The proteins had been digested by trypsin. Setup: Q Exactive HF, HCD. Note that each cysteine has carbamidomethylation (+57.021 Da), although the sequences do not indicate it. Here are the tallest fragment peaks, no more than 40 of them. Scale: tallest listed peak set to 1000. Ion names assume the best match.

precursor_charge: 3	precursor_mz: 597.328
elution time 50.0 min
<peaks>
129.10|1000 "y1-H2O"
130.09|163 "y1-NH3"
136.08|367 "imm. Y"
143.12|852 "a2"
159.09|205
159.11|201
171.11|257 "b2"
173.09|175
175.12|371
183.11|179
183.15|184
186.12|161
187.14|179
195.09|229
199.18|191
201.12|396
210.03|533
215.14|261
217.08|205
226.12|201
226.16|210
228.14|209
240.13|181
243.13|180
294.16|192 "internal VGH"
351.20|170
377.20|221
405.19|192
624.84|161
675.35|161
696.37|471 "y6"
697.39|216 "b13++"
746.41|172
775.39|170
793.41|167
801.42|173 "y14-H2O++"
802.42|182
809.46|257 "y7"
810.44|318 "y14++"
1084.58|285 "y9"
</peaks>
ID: GIEVGHIFQLGNKYSK
Confidence in the match: probable, 90%
Runners-up: none
Formula: C82H128N22O23; Monoisotopic mass: 1788.9523 Da; Cleavages seen: 5 of 15; Measured neutral mass: 1788.962 Da